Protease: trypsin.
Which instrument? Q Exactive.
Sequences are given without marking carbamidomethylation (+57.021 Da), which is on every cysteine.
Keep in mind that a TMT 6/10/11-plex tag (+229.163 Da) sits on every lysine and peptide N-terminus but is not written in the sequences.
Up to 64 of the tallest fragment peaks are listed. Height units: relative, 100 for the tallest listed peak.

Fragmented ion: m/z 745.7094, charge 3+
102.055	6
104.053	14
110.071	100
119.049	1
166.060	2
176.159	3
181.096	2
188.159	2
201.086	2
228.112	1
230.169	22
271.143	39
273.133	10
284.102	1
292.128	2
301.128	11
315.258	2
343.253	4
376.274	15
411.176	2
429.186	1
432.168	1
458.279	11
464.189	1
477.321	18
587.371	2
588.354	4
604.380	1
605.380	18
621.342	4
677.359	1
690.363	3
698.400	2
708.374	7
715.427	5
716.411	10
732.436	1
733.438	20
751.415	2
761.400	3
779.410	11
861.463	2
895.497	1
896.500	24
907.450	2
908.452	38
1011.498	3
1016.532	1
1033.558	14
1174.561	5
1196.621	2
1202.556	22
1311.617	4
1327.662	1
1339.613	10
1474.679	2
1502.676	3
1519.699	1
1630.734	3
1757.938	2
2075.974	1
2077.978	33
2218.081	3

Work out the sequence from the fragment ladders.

Precursor (3+) at m/z 745.7094: neutral mass 2234.106 Da.

y series | from C-terminus | start H2O + H+ (19.018):
y1 376.274: +357.256 = K(+229.16)
y2 477.321: +101.047 = T
y3 605.380: +128.059 = Q
y4 733.438: +128.058 = Q
y5 896.500: +163.062 = Y
y6 1033.558: +137.058 = H
y7 1196.621: +163.063 = Y
y8 1327.662: +131.041 = M
Gap between the last y ion and the whole peptide (MH+): 907.45 = an unresolved gap

b ladder, starting at 1.007 for a proton, read from the N-terminus:
b1 343.253: +342.246 = L/I with the terminal +229.16
b2 458.279: +115.026 = D
b3 621.342: +163.063 = Y
b4 708.374: +87.032 = S
b5 779.410: +71.036 = A
b6 908.452: +129.042 = E
b8 1202.556: +294.104 = a mass that would fit F + M(+15.99), or M + Y
b9 1339.613: +137.057 = H
b10 1502.676: +163.063 = Y
b11 1630.734: +128.058 = Q
The gap from the last b ion to the whole peptide (MH+, less water) is 586.37, which corresponds to an unresolved gap

Calculated mass 2234.108 Da; matched peptide LDYSAEMYHYQQTK. The mass differences alone cannot distinguish L from I.

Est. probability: 99%
Fragment assignments: imm(H) at 110.071 | b6 at 908.452 | y5 at 896.500 | cleaved tag at 230.169 | b8 at 1202.556 | y4 at 733.438 | y2 at 477.321 | y3 at 605.380 | y1 at 376.274 | y6 at 1033.558 | imm(M) at 104.053 | b5 at 779.410 | int. YH at 301.128 | b2 at 458.279 | b9 at 1339.613 | int. YH-28 at 273.133 | y4-17 at 716.411 | b4 at 708.374 | imm(E) at 102.055 | a8 at 1174.561 | y4-18 at 715.427 | y3-17 at 588.354 | b3 at 621.342 | a9 at 1311.617 | b1 at 343.253 | b5-18 at 761.400 | b10 at 1502.676 | b4-18 at 690.363 | b11 at 1630.734 | y7 at 1196.621 | int. YQ at 292.128 | a1 at 315.258 | y3-18 at 587.371 | a10 at 1474.679 | int. AE at 201.086 | a5 at 751.415 | int. MYH at 432.168 | y6-17 at 1016.532 | int. YHY at 464.189 | int. HYQ at 429.186 | y8 at 1327.662